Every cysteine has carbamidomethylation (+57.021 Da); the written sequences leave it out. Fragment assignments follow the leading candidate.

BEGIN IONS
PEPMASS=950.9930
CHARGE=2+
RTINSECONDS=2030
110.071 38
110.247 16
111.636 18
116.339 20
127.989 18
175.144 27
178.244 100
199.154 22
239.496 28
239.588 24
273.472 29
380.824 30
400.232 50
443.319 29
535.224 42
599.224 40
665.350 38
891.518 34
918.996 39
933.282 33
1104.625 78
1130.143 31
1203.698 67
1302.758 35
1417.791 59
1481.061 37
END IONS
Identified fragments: {"Imm-H": 110.071, "y3": 400.232, "b6-CH4SO": 535.224, "b6": 599.224, "y6": 665.350, "y8": 891.518, "prec-CH4SO(2+)": 918.996, "y10": 1104.625, "y11": 1203.698, "y12": 1302.758, "y13": 1417.791}
Sequences that fit:
1. AGM(+15.99)HADVVNVILGAHPQR (confidence 90%)
Modified residues: oxidation on M3
Chemical formula: C81H133N27O24S
Monoisotopic mass: 1899.9737 Da
Mass error: -1.2 ppm
Backbone bonds with an ion: 7 of 17
Residues the ladder does not order: A1-A5, N9-V10, G13-H15, P16-R18

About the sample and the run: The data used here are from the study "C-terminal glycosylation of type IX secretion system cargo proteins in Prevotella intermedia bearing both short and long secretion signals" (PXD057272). Species of origin: Prevotella intermedia ATCC 25611 = DSM 20706. Sample details: strain: ATCC 25611; medium: brain-heart infusion and tryptic soy broth with hemin, vitamin K and cysteine; time: 24 h growth. The protease used was trypsin. Spectra from Orbitrap Fusion Lumos.